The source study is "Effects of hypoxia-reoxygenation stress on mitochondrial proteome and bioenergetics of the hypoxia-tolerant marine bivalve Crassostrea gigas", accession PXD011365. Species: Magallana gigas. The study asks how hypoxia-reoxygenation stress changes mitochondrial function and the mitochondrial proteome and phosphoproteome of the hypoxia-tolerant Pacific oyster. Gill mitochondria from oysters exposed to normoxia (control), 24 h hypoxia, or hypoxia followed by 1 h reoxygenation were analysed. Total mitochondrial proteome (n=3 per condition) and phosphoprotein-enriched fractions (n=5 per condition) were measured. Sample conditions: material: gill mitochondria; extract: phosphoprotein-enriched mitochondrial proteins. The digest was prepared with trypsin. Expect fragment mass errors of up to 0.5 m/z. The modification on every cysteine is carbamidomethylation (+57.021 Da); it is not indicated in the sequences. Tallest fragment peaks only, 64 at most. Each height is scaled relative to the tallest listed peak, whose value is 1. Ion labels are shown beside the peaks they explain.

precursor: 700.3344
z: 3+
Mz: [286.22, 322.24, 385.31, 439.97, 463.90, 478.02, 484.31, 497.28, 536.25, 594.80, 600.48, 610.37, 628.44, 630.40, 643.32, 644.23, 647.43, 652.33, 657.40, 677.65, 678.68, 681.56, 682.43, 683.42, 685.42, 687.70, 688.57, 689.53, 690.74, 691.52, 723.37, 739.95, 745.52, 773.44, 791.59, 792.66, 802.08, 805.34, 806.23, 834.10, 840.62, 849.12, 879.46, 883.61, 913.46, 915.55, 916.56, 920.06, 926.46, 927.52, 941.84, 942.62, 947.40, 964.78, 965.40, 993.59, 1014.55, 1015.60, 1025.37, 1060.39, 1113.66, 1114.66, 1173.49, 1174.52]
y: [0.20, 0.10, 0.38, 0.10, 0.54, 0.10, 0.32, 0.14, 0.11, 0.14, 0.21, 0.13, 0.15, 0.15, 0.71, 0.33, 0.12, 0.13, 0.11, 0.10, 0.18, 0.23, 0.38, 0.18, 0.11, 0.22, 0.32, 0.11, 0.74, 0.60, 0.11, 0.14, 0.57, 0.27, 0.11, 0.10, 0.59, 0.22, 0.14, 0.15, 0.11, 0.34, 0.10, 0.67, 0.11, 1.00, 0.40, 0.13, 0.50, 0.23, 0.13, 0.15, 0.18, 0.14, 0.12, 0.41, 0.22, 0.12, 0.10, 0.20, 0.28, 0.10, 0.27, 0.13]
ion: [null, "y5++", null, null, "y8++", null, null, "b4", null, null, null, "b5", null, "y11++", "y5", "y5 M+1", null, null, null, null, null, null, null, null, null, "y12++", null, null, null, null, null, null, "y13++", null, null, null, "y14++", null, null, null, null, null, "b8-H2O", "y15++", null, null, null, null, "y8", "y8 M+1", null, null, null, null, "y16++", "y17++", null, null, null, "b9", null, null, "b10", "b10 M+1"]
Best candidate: IGYYIDDGYIPSVPSM[Oxidation]HR - 50% or IGYYLDDGYIPSVPSM[Oxidation]HR - 50%
Leucine and isoleucine cannot be told apart here.
Precursor neutral mass: 2097.981 Da